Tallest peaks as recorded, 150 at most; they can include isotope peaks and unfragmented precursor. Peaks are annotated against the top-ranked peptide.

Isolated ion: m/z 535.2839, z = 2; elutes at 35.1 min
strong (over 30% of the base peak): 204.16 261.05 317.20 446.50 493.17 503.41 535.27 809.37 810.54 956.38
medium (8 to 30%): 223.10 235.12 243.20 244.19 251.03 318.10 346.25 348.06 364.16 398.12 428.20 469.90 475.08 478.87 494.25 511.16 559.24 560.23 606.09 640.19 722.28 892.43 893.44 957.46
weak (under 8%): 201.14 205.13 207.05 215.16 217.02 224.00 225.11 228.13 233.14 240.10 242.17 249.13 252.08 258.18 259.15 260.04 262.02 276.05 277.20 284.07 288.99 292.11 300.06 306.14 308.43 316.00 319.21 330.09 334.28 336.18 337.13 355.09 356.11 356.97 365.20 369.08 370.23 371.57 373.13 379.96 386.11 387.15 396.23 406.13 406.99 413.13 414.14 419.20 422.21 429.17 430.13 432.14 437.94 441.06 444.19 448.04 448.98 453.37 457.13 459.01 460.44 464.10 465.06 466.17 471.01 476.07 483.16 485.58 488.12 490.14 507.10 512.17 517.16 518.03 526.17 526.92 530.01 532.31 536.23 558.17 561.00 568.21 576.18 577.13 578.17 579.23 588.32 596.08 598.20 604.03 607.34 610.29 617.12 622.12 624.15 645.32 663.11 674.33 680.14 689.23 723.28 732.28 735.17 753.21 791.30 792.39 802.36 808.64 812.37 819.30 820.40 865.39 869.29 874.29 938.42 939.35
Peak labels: y2 204.16; y3 317.20; y5 559.24; y6 722.28; y7 809.37; y8 956.38; y8^2 478.87; b2 261.05; b3 348.06; b4 511.16; y4-18 428.20; y8-18 938.42; b2-18 243.20; b3-18 330.09; b4-18 493.17; b4-18 M+1 494.25; b4 M+1 512.17; y5 M+1 560.23; y6 M+1 723.28; y7 M+1 810.54; y8 M+1 957.46
Proposed sequence: IM[Oxidation]SYIEIGK
Estimated probability: 99%
Theoretical neutral mass: 1068.5525 Da
Error: +0.7 ppm
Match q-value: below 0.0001
Source protein: 1-pyrroline-5-carboxylate dehydrogenase 2 (putC, P94391)
Location: 371-379
Species: Bacillus subtilis
Neutral mass: 1068.553 Da

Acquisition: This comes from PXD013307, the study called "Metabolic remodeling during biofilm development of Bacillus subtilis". Taxon: Bacillus subtilis subsp. subtilis NCIB 3610 = ATCC 6051 = DSM 10. Recorded for this sample: strain: NCIB 3610; material: pellicle biofilm cells; time: 32 h. The peptides come from proteins digested with trypsin. Which fragmentation method? HCD. Low-resolution MS/MS; allow 0.5 m/z on fragment masses.